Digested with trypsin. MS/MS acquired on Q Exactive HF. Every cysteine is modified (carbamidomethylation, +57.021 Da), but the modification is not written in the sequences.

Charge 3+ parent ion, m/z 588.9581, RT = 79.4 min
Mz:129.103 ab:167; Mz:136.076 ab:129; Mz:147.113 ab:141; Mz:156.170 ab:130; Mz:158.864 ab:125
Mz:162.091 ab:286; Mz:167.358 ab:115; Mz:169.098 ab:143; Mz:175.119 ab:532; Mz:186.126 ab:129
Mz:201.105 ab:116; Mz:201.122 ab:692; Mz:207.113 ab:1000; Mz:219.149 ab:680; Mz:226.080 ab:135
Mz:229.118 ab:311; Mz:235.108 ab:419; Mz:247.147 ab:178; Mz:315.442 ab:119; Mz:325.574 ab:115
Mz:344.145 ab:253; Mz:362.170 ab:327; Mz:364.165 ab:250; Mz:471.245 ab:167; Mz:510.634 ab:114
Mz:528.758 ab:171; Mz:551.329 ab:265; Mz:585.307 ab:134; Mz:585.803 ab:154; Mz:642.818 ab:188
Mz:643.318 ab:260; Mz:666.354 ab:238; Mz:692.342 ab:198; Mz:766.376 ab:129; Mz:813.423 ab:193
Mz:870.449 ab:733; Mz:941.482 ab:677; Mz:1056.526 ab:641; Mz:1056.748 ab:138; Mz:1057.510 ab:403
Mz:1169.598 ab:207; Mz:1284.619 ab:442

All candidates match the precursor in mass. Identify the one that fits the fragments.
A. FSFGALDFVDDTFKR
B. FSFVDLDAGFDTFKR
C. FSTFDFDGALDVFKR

The answer is B. b and y ions matched to peaks: 5 for A, 15 for B and 2 for C.

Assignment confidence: 99%
Marked peaks: 207.113 (a2), 870.449 (y7), 201.122 (internal-DL-CO), 941.482 (y8), 1056.526 (y9), 175.119 (y1), 1284.619 (y11), 235.108 (b2), 362.170 (internal-FVD), 229.118 (internal-DL), 551.329 (y4), 643.318 (y11(2+) isotope), 344.145 (internal-DLD), 364.165 (b3-H2O), 666.354 (y5), 1169.598 (y10), 692.342 (y12(2+)), 813.423 (y6), 642.818 (y11(2+)), 528.758 (y9(2+)), 471.245 (y8(2+)), 585.803 (y10(2+) isotope), 585.307 (y10(2+))